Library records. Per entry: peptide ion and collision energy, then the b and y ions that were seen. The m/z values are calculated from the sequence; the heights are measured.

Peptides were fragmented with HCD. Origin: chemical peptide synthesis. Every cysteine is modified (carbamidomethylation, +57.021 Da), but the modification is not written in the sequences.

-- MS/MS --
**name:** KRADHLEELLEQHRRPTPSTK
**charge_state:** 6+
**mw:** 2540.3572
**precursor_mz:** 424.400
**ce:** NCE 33
(147.113 764) (y1)
(248.160 157) (y2)
(284.156 59) (b7 3+)
(304.667 999) (b5 2+)
(327.170 59) (b8 3+)
(335.193 59) (y3)
(356.240 39) (b3)
(361.209 411) (b6 2+)
(403.227 294) (y10 3+)
(425.730 392) (b7 2+)
(432.245 118) (y4)
(446.241 706) (y11 3+)
(471.267 137) (b4)
(483.936 901) (y12 3+)
(490.251 392) (b8 2+)
(521.630 196) (y13 3+)
(533.293 39) (y5)
(540.307 59) (y9 2+)
(546.793 59) (b9 2+)
(564.644 78) (y14 3+)
(603.336 39) (b10 2+)
(604.336 98) (y10 2+)
(607.659 39) (y15 3+)
(608.326 176) (b5)
(630.346 118) (y6)
(668.858 98) (y11 2+)
(721.410 39) (b6)
(725.400 118) (y12 2+)
(765.409 20) (b19 3+)
(781.942 59) (y13 2+)

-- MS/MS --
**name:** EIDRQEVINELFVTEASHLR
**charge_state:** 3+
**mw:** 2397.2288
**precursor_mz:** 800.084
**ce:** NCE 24
(512.294 333) (y4)
(530.283 166) (y9 2+)
(583.331 333) (y5)
(613.804 999) (b10 2+)
(670.346 333) (b11 2+)
(712.374 333) (y6)
(743.880 333) (b12 2+)
(813.421 999) (y7)
(870.432 166) (b7)
(912.490 666) (y8)
(983.516 166) (b8)
(1059.558 666) (y9)
(1226.601 166) (b10)

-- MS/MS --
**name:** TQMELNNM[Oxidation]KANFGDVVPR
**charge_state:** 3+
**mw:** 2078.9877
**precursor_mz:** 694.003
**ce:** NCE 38
(175.119 250) (y1)
(186.124 20) (y3 2+)
(230.114 999) (b2)
(272.172 639) (y2)
(361.154 90) (b3)
(371.240 220) (y3)
(470.309 749) (y4)
(490.197 30) (b4)
(551.804 70) (y10 2+)
(585.336 150) (y5)
(625.322 20) (y11 2+)
(642.357 470) (y6)
(682.343 20) (y12 2+)
(739.364 20) (y13 2+)
(789.425 350) (y7)
(903.468 589) (y8)
(925.948 20) (y16 2+)
(974.505 769) (y9)
(1102.600 290) (y10)
(1249.636 20) (y11)

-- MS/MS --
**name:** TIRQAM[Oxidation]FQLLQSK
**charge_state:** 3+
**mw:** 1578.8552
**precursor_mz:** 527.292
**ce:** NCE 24
(147.113 184) (y1)
(215.139 163) (b2)
(234.145 194) (y2)
(285.672 112) (b5 2+)
(358.719 71) (y6 2+)
(359.189 459) (b6 2+)
(362.203 153) (y3)
(371.240 61) (b3)
(432.253 112) (y7 2+)
(432.723 204) (b7 2+)
(475.287 571) (y4)
(496.753 438) (b8 2+)
(553.295 173) (b9 2+)
(570.336 245) (b5)
(588.372 999) (y5)
(683.369 764) (y11 2+)
(716.430 285) (y6)
(717.371 520) (b6)
(739.911 82) (y12 2+)
(863.499 550) (y7)
(864.440 92) (b7)
(992.498 133) (b8)
(1010.534 61) (y8)

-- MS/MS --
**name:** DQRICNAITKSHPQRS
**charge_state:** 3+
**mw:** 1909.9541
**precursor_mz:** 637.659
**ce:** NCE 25
(106.050 133) (y1)
(312.664 133) (y5 2+)
(356.180 266) (y6 2+)
(420.228 133) (y7 2+)
(429.698 333) (b7 2+)
(470.752 266) (y8 2+)
(486.240 133) (b8 2+)
(487.262 999) (y4)
(527.294 133) (y9 2+)
(536.764 133) (b9 2+)
(624.321 533) (y5)
(644.327 333) (b11 2+)
(711.353 666) (y6)
(712.857 866) (b12 2+)
(756.391 133) (y13 2+)
(839.448 133) (y7)
(858.389 266) (b7)
(940.496 533) (y8)
(971.473 333) (b8)
(1072.520 133) (b9)

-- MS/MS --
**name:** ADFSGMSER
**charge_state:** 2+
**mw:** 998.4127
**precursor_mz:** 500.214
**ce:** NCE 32
(175.119 100) (y1)
(187.071 180) (b2)
(304.162 20) (y2)
(334.140 60) (b3)
(391.194 150) (y3)
(407.182 40) (y7 2+)
(421.172 20) (b4)
(522.234 120) (y4)
(579.255 819) (y5)
(666.288 999) (y6)
(813.356 380) (y7)
(928.383 80) (y8)

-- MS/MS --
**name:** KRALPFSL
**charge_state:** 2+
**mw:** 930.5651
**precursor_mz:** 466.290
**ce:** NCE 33
(132.102 569) (y1)
(219.134 929) (y2)
(235.166 30) (b4 2+)
(283.692 380) (b5 2+)
(285.203 60) (b2)
(356.240 60) (b3)
(357.227 340) (b6 2+)
(366.202 30) (y3)
(400.742 310) (b7 2+)
(463.255 90) (y4)
(469.325 679) (b4)
(566.377 120) (b5)
(713.446 999) (b6)
(800.478 300) (b7)
(803.477 30) (y7)

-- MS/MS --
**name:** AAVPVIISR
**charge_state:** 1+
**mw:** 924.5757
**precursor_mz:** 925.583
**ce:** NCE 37
(175.119 999) (y1)
(242.150 480) (b3)
(262.151 160) (y2)
(339.203 669) (b4)
(375.235 240) (y3)
(438.271 480) (b5)
(488.319 220) (y4)
(551.355 280) (b6)
(684.440 509) (y6)